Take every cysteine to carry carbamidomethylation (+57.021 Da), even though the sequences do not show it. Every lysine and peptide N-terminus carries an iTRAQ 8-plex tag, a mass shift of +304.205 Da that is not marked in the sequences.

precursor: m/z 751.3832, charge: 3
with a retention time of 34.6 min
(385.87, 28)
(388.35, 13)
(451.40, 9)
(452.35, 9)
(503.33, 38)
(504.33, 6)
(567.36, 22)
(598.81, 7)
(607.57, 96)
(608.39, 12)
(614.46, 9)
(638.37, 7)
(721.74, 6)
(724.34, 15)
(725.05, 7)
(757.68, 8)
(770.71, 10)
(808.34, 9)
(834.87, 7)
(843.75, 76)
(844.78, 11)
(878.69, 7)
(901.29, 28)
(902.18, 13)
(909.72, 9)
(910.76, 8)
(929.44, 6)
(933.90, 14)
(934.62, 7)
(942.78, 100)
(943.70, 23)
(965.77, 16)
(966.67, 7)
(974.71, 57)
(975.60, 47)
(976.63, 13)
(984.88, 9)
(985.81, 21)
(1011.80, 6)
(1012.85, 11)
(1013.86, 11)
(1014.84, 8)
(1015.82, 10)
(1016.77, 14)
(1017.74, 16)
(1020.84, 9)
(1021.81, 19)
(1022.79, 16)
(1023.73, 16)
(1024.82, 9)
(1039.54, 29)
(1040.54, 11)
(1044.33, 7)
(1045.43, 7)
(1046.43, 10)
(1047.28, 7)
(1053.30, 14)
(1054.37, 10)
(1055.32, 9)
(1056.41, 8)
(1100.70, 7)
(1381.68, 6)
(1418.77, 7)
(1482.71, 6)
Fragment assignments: 451.40 [y1+] | 614.46 [y2+] | 770.71 [y3+] | 385.87 [y3++] | 1100.70 [y6+] | 607.57 [y7++] | 721.74 [y9++] | 757.68 [y10++] | 808.34 [y11++] | 843.75 [y12++] | 567.36 [b2+] | 638.37 [b3+] | 1039.54 [b7+] | 1482.71 [b11+] | 901.29 [y13++ or b13++] | 1040.54 [b7+ iso1]
Proposed sequence: M(ox)DATANDITNDRYK (very high, 99%)
Share of listed intensity explained: 34%
Bond coverage: 9 of 13
From protein: Protein disulfide-isomerase A4 (Pdia4, P38659)
Measured neutral mass: 2251.128 Da
Stretches of unproven order: M1-D2, N6-D7, T9-D11

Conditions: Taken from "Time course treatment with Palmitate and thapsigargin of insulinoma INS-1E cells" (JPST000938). Sample organism: Rattus rattus. Sample conditions: material: INS-1E insulinoma cells; strain: INS-1E. Proteins were proteolysed with trypsin. The instrument in this experiment was LTQ Orbitrap Velos; ions were fragmented by CID. Expect fragment mass errors of up to 0.5 m/z.